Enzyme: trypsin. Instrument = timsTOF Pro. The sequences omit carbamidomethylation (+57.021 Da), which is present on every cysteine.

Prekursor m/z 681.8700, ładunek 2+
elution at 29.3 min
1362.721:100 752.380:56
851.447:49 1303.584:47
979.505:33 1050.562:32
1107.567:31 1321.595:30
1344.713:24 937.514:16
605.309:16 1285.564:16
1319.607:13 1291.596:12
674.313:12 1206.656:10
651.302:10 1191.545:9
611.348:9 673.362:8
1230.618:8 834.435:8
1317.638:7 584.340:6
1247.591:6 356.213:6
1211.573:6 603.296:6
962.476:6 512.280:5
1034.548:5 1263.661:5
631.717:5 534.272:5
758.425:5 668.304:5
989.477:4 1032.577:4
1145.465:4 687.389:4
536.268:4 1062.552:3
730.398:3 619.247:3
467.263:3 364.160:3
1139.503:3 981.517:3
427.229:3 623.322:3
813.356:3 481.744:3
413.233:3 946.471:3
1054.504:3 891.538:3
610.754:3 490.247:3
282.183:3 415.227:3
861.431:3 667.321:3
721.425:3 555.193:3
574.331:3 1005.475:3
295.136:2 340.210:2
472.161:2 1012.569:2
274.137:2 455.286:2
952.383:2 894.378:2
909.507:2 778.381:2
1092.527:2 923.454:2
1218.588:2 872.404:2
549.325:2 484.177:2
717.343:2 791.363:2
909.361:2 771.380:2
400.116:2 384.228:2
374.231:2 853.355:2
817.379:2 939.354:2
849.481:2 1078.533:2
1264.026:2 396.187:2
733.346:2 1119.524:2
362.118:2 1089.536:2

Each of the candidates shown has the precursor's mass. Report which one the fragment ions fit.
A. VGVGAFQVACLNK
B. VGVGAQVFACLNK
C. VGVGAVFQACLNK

Choose B, VGVGAQVFACLNK. Matched fragment ions of the b and y series: 9 for A, 13 for B and 9 for C.

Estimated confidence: secure, 99%
Labelled peaks: y4 = 534.272, y5 = 605.309, y6 = 752.380, y7 = 851.447, y8 = 979.505, y8 2+ = 490.247, y10 = 1107.567, y12 = 1263.661, b5 = 384.228, b6 = 512.280, b7 = 611.348, b8 = 758.425, b10 = 989.477, y8-NH3 = 962.476, y8-NH3 2+ = 481.744, precursor-NH3 2+ = 673.362, precursor = 1362.721